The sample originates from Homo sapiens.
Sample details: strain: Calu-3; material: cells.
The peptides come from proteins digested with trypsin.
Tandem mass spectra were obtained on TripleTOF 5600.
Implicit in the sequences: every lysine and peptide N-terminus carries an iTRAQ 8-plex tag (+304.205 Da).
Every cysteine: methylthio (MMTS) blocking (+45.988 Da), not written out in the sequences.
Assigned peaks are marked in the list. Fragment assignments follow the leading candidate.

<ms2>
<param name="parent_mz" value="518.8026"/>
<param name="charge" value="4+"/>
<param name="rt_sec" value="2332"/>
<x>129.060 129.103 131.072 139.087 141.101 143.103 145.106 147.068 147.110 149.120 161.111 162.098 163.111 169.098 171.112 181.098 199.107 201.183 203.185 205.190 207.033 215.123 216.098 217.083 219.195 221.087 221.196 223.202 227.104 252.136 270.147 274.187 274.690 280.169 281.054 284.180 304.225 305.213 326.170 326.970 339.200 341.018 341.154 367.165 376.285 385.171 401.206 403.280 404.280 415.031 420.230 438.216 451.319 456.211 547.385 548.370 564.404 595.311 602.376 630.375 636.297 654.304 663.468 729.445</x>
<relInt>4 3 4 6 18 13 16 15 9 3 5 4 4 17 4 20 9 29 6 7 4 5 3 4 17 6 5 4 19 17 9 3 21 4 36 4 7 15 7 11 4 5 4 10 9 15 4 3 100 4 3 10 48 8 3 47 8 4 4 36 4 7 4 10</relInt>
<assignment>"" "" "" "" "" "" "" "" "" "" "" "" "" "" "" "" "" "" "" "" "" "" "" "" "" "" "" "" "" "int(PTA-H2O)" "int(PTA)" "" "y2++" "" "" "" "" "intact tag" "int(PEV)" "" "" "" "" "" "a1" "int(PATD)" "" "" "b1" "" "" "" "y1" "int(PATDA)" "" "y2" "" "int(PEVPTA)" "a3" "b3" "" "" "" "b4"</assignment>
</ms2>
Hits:
1) VPEVPTAPATDAAPK (confidence 0.90)
Modified residues: only the fixed ones
Elemental formula: C79[13C]14H154N22[15N]2O28
Calculated monoisotopic mass: 2071.1775 Da
Cleavages seen: 5 of 14
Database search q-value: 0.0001
Protein match: Septin-9 (SEPTIN9, Q9UHD8)
Protein's organism: Homo sapiens
Neutral mass: 2071.181 Da
Residues the ladder does not order: P2-E3, P5-A13